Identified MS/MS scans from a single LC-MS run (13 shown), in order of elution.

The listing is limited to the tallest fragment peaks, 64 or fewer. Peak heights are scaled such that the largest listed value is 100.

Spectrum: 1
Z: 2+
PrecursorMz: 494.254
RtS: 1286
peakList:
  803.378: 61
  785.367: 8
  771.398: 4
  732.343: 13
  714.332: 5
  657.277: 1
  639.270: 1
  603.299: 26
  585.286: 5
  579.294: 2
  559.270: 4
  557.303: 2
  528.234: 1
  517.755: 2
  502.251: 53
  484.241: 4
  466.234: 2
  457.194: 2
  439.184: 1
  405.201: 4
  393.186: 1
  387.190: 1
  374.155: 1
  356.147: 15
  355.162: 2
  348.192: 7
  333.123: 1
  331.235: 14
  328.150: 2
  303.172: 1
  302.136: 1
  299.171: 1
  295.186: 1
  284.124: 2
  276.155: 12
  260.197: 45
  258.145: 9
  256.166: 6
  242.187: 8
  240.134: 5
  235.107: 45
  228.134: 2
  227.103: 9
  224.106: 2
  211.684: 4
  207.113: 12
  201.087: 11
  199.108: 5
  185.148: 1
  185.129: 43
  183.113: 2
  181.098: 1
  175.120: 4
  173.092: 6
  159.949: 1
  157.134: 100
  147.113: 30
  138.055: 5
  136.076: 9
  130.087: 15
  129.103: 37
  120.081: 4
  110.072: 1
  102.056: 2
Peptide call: ALAETPEEK
Assignment confidence: 99%
Chemical formula: C42H70N10O17 | Cleavages seen: 7 of 8 | Observed mass: 986.493 Da | Order not shown by the fragments: A1-L2
Marked peaks:
mz,ion
157.134,a(2)
803.378,y(7)
502.251,y(4)
185.129,b(2)
129.103,y(1)-H2O
147.113,y(1)
603.299,y(5)
130.087,y(1)-NH3
356.147,internal-PEE
732.343,y(6)
276.155,y(2)
201.087,internal-AE
258.145,y(2)-H2O
227.103,internal-PE
785.367,y(7)-H2O
173.092,internal-AE-CO
256.166,b(3)
714.332,y(6)-H2O
199.108,internal-TP
585.286,y(5)-H2O
484.241,y(4)-H2O
405.201,y(3)
328.150,internal-ETP
102.056,immonium E
284.124,internal-AET-H2O
457.194,internal-ETPE
387.190,y(3)-H2O
181.098,internal-TP-H2O
302.136,internal-AET
393.186,y(7)-H2O++

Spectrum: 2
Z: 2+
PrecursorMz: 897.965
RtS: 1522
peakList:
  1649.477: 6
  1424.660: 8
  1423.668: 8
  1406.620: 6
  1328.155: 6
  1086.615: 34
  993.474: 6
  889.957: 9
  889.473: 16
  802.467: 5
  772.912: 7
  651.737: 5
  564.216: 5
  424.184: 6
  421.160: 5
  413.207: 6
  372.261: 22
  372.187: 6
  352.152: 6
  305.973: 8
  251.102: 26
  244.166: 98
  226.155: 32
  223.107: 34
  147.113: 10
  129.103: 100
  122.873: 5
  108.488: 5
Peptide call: SYTDNKGNITETVKPK
Assignment confidence: 90%
Chemical formula: C77H127N21O28 | Cleavages seen: 7 of 15 | Observed mass: 1793.915 Da | Order not shown by the fragments: S1-Y2, D4-K6, G7-I9, T10-V13
Marked peaks:
mz,ion
129.103,y(1)-H2O
244.166,y(2)
223.107,a(2)
1086.615,y(10)
226.155,y(2)-H2O
251.102,b(2)
372.261,y(3)
147.113,y(1)
1424.660,b(13) M+1
1423.668,b(13)
772.912,y(14)++
352.152,b(3)
993.474,b(9)
802.467,y(7)

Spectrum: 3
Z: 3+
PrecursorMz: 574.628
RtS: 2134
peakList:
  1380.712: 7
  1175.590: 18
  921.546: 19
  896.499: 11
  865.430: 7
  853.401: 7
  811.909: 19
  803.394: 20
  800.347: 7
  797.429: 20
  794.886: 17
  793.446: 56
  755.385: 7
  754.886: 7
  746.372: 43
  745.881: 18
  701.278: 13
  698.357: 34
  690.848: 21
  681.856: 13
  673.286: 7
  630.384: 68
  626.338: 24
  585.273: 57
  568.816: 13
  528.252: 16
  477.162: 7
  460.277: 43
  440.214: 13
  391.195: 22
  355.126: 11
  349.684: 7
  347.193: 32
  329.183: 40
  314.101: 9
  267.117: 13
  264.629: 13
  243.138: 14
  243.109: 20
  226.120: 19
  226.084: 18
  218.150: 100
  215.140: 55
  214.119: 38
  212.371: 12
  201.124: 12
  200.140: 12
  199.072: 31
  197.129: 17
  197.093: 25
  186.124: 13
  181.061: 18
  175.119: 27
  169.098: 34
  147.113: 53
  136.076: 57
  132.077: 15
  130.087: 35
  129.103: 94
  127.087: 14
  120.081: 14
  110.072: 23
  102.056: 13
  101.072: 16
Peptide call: VNQEDTNKYGIIEAK
Assignment confidence: 99%
Chemical formula: C74H120N20O27 | Cleavages seen: 12 of 14 | Observed mass: 1720.862 Da | Order not shown by the fragments: T6-N7, G10-I11
Marked peaks:
mz,ion
218.150,y(2)
129.103,y(1)-H2O
630.384,y(6)
136.076,immonium Y
793.446,y(7)
147.113,y(1)
746.372,y(13)-NH3++
460.277,y(4)
329.183,y(3)-H2O
214.119,b(2)
130.087,y(1)-NH3
347.193,y(3)
197.093,b(2)-NH3
626.338,y(11)++
690.848,y(12)++
243.109,internal-NQ
803.394,y(14)-NH3++
811.909,y(14)++
921.546,y(8)
745.881,y(13)-H2O++
101.072,immonium Q
102.056,immonium E
681.856,y(12)-H2O++
186.124,a(2)
568.816,y(10)++
201.124,y(2)-NH3
200.140,y(2)-H2O
755.385,y(13)++ M+1
1380.712,y(12)
754.886,y(13)++

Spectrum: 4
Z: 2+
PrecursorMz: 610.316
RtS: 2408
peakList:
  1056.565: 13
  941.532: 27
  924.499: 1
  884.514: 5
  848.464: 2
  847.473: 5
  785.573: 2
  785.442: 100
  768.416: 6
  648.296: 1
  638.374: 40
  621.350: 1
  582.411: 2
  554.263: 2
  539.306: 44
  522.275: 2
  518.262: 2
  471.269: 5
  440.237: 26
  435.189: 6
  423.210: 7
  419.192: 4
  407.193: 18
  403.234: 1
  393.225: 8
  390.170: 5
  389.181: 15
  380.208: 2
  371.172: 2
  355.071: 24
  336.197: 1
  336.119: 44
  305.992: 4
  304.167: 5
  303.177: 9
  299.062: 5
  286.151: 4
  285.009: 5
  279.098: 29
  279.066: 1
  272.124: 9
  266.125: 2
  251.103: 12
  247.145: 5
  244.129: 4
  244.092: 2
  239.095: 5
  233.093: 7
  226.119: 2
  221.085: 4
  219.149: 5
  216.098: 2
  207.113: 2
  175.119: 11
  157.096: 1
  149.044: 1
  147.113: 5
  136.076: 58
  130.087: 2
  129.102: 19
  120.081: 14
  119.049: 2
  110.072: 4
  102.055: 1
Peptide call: YDGVFVVHQR
Assignment confidence: 99%
Chemical formula: C56H82N16O15 | Cleavages seen: 9 of 9 | Observed mass: 1218.617 Da | Order not shown by the fragments: none
Marked peaks:
mz,ion
785.442,y(6)
136.076,immonium Y
539.306,y(4)
336.119,b(3)
638.374,y(5)
279.098,b(2)
941.532,y(8)
440.237,y(3)
129.102,internal-GV-CO
407.193,a(4)
120.081,immonium F
1056.565,y(9)
251.103,a(2)
175.119,y(1)
272.124,internal-DGV
303.177,y(2)
393.225,y(6)++
423.210,y(3)-NH3
435.189,b(4)
768.416,y(6)-NH3
247.145,internal-VF
304.167,internal-GVF
471.269,y(8)++
884.514,y(7)
219.149,internal-VF-CO
419.192,internal-DGVF
286.151,y(2)-NH3
110.072,immonium H
522.275,y(4)-NH3
266.125,internal-HQ
403.234,internal-GVFV
924.499,y(8)-NH3
621.350,y(5)-NH3
157.096,internal-GV

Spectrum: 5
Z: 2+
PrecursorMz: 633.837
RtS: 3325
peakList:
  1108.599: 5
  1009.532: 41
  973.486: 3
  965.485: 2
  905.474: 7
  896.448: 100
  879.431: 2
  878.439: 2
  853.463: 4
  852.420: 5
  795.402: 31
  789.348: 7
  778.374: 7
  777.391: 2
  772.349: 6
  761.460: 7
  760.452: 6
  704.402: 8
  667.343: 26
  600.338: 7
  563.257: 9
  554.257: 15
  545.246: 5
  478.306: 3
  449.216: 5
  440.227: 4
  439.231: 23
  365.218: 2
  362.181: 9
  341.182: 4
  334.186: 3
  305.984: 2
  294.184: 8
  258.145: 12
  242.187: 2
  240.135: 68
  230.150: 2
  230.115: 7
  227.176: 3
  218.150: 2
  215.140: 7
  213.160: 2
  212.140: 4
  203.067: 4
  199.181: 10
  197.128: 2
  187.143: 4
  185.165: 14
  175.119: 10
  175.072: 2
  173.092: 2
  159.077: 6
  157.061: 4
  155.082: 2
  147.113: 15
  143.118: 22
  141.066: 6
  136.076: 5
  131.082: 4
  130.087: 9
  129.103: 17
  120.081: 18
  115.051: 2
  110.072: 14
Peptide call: GTVITQLDTYR
Assignment confidence: 99%
Chemical formula: C55H91N15O19 | Cleavages seen: 8 of 10 | Observed mass: 1265.659 Da | Order not shown by the fragments: G1-T2, T9-Y10
Marked peaks:
mz,ion
896.448,y(7)
240.135,b(3)-H2O
1009.532,y(8)
795.402,y(6)
667.343,y(5)
439.231,y(3)
554.257,y(4)
185.165,internal-VI-CO
258.145,b(3)
175.119,y(1)
215.140,internal-IT
600.338,b(6)
778.374,y(6)-NH3
230.115,internal-TQ
141.066,b(2)-H2O
159.077,b(2)
136.076,immonium Y
1108.599,y(9)
131.082,a(2)
187.143,internal-IT-CO
878.439,y(7)-H2O
777.391,y(6)-H2O
197.128,internal-IT-H2O
230.150,a(3)
213.160,internal-VI

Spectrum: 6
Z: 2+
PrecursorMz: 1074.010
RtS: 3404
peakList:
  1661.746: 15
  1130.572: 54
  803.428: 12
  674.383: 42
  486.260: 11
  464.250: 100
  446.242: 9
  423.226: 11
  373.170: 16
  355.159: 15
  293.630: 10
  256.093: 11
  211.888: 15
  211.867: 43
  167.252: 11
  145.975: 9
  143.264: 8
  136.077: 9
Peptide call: VGDTITDSNNPTEEPLPGYK
Assignment confidence: 90%
Chemical formula: C92H143N23O36 | Cleavages seen: 6 of 19 | Observed mass: 2146.005 Da | Order not shown by the fragments: V1-T4, T6-N10, P11-E13, P15-L16, P17-K20
Marked peaks:
mz,ion
464.250,y(4)
1130.572,y(10)
674.383,y(6)
373.170,b(4)
355.159,b(4)-H2O
1661.746,y(15)
803.428,y(7)
486.260,b(5)
446.242,y(4)-H2O
136.077,immonium Y

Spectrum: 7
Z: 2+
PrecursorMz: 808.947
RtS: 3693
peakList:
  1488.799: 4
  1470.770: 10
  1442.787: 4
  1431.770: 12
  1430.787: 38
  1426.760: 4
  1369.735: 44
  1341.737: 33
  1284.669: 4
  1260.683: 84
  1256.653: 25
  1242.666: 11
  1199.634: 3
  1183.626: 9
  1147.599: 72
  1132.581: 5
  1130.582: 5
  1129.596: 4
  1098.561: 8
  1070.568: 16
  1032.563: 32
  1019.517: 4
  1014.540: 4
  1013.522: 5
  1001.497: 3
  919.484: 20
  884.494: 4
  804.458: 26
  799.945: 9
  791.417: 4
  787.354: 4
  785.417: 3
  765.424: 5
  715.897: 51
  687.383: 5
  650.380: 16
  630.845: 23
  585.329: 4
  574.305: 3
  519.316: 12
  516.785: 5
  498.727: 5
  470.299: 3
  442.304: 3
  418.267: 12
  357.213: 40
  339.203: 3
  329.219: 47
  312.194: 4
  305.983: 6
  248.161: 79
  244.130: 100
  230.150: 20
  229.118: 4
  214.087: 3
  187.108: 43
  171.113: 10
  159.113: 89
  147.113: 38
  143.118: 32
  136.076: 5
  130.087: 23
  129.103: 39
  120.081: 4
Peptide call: SVGIIDIDRETGITK
Assignment confidence: 99%
Chemical formula: C69H121N19O25 | Cleavages seen: 13 of 14 | Observed mass: 1615.879 Da | Order not shown by the fragments: R9-E10
Marked peaks:
mz,ion
244.130,b(3)
159.113,a(2)
1260.683,y(11)
248.161,y(2)
1147.599,y(10)
715.897,y(13)++
329.219,a(4)
1369.735,b(13)
187.108,b(2)
357.213,b(4)
129.103,y(1)-H2O
147.113,y(1)
1430.787,y(13)
1341.737,a(13)
143.118,internal-GI-CO
1032.563,y(9)
804.458,y(7)
1256.653,b(12)
130.087,y(1)-NH3
630.845,y(11)++
230.150,y(2)-H2O
919.484,y(8)
519.316,y(5)
418.267,y(4)
1242.666,y(11)-H2O
1470.770,b(14)
171.113,internal-GI
799.945,precursor-H2O++
765.424,y(14)++
687.383,y(12)++
1130.582,y(10)-NH3
516.785,y(9)++
585.329,b(6)
1442.787,a(14)
1129.596,y(10)-H2O
229.118,internal-ID
442.304,a(5)
339.203,b(4)-H2O
574.305,y(10)++
1199.634,b(11)
470.299,b(5)

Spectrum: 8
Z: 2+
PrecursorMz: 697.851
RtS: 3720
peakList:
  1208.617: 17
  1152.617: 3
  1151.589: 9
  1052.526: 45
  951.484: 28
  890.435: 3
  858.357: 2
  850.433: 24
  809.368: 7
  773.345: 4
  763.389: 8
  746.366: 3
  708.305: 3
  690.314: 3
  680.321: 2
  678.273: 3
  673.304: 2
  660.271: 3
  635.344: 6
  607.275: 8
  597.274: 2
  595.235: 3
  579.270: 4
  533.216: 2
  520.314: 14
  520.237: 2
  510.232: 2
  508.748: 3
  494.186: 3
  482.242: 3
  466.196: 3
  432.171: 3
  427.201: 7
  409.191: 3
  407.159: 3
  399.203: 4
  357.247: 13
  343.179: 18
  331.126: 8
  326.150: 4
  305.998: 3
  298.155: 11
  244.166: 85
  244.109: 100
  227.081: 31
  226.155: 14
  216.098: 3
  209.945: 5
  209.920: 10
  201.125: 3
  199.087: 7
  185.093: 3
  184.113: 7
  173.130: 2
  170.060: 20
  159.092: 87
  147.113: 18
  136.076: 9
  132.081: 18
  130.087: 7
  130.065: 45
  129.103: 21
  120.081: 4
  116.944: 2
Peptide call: WGVTTSQDYLPK
Assignment confidence: 99%
Chemical formula: C64H95N15O20 | Cleavages seen: 10 of 11 | Observed mass: 1393.687 Da | Order not shown by the fragments: S6-Q7
Marked peaks:
mz,ion
244.109,b(2)
159.092,immonium W
244.166,y(2)
1052.526,y(9)
951.484,y(8)
850.433,y(7)
129.103,y(1)-H2O
343.179,b(3)
147.113,y(1)
1208.617,y(11)
226.155,y(2)-H2O
520.314,y(4)
357.247,y(3)
136.076,immonium Y
1151.589,y(10)
331.126,internal-SQD
130.087,y(1)-NH3
635.344,y(5)
494.186,internal-SQDY
432.171,internal-TSQD
201.125,internal-VT
407.159,internal-QDY
746.366,y(6)-NH3
216.098,internal-SQ
173.130,internal-VT-CO
520.237,internal-QDYL
858.357,b(8)-NH3

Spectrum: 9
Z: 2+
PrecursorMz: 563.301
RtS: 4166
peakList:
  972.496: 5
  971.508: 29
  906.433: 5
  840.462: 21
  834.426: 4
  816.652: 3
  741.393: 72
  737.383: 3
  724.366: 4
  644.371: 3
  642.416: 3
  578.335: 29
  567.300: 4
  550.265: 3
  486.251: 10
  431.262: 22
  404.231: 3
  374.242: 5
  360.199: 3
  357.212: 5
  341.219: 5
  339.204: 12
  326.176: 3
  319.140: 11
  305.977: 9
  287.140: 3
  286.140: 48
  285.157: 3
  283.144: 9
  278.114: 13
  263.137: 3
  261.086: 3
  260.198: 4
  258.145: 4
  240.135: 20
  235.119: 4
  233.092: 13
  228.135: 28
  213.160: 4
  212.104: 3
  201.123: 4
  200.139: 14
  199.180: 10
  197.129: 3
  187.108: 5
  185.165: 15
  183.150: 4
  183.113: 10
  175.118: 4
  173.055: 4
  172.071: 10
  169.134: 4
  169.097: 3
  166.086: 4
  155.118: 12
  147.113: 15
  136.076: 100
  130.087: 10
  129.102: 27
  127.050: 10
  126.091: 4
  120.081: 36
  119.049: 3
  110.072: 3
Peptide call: GDLVYFGNLK
Assignment confidence: 99%
Chemical formula: C53H80N12O15 | Cleavages seen: 8 of 9 | Observed mass: 1124.587 Da | Order not shown by the fragments: G1-D2
Marked peaks:
mz,ion
136.076,immonium Y
741.393,y(6)
286.140,b(3)
120.081,immonium F
578.335,y(5)
228.135,internal-NL
129.102,y(1)-H2O
431.262,y(4)
840.462,y(7)
185.165,internal-LV-CO
147.113,y(1)
200.139,internal-NL-CO
319.140,internal-FGN
130.087,y(1)-NH3
172.071,internal-GN
357.212,y(3)-NH3
374.242,y(3)
258.145,a(3)
173.055,b(2)
213.160,internal-LV
260.198,y(2)
724.366,y(6)-NH3
263.137,internal-VY
285.157,internal-GNL

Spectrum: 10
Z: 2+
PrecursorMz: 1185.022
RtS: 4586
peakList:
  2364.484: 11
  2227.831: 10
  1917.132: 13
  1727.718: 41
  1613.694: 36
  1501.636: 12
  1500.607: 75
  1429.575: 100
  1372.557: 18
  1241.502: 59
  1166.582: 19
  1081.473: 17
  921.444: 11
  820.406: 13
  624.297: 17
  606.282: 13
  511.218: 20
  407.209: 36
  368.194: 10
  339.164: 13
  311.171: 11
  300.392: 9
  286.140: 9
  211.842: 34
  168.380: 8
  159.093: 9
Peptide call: EVGADGINLAGMC(+57.02)C(+57.02)TGNEITMR
Assignment confidence: 99%
Chemical formula: C93H157N29O35S4 | Cleavages seen: 11 of 21 | Observed mass: 2368.029 Da | Order not shown by the fragments: E1-G3, A4-I7, G16-I19, T20-R22
Marked peaks:
mz,ion
1429.575,y(12)
1500.607,y(13)
1241.502,y(10)
1727.718,y(15)
407.209,y(3)
1613.694,y(14)
511.218,b(6)-H2O
1372.557,y(11)
1081.473,y(9)
624.297,b(7)-H2O
820.406,y(7)
339.164,b(4)-H2O
921.444,y(8)
286.140,b(3)

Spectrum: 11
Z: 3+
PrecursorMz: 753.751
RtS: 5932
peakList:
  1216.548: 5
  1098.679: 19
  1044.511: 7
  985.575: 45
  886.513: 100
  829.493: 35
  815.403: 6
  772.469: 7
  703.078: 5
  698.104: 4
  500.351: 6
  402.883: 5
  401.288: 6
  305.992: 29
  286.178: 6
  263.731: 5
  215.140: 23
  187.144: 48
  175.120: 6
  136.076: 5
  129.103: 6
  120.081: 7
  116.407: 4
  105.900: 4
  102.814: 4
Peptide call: TIAMEVSTAASVLVGGSNAVILR
Assignment confidence: 90%
Chemical formula: C97H171N27O32S | Cleavages seen: 10 of 22 | Observed mass: 2258.231 Da | Order not shown by the fragments: T1-I2, M4-V12, S17-A19
Marked peaks:
mz,ion
886.513,y(9)
187.144,a(2)
985.575,y(10)
829.493,y(8)
215.140,b(2)
1098.679,y(11)
1044.511,b(11)-H2O
772.469,y(7)
500.351,y(4)
175.120,y(1)
401.288,y(3)
286.178,b(3)
815.403,b(8)-H2O

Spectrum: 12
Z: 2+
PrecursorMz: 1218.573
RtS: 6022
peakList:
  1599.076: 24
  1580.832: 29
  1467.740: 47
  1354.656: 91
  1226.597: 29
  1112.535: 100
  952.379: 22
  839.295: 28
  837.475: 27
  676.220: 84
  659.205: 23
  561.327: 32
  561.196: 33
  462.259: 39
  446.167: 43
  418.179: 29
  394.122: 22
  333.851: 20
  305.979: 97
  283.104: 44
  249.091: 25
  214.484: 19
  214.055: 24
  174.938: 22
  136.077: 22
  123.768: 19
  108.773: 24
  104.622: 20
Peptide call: QGNYDDYLLEIC(+57.02)DLYVDSLK
Assignment confidence: 90%
Chemical formula: C108H162N24O38S | Cleavages seen: 7 of 19 | Observed mass: 2435.131 Da | Order not shown by the fragments: Q1-Y7, E10-I11, C12-D13, L14-Y15, D17-K20
Marked peaks:
mz,ion
1112.535,y(9)
1354.656,y(11)
676.220,b(6)-NH3
1467.740,y(12)
283.104,b(3)-NH3
446.167,b(4)-NH3
462.259,y(4)
561.196,b(5)-NH3
561.327,y(5)
1580.832,y(13)
839.295,b(7)-NH3
837.475,y(7)
952.379,b(8)-NH3
136.077,immonium Y

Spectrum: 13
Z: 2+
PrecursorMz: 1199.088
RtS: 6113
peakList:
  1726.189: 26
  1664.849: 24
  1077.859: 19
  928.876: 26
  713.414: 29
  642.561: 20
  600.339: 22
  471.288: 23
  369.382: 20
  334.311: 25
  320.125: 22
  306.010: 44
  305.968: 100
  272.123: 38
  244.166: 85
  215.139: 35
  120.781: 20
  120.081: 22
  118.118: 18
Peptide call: LTVGDFTTDDDIDYILENLPK
Assignment confidence: 90%
Chemical formula: C107H165N23O39 | Cleavages seen: 5 of 20 | Observed mass: 2396.161 Da | Order not shown by the fragments: L1-T2, V3-I15, N18-L19, P20-K21
Marked peaks:
mz,ion
244.166,y(2)
272.123,internal-VGD
215.139,b(2)
713.414,y(6)
471.288,y(4)
320.125,internal-GDF
120.081,immonium F
600.339,y(5)

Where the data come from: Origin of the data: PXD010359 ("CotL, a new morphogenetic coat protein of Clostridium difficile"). The sample derives from Clostridioides difficile 630. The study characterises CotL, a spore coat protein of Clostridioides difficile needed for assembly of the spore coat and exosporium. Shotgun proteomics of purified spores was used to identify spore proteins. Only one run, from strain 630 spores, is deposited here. The sample: strain: 630; material: spores; extract: total spore proteins, urea 8 M. Protease: trypsin. Instrument: Q Exactive HF (fragmentation by HCD).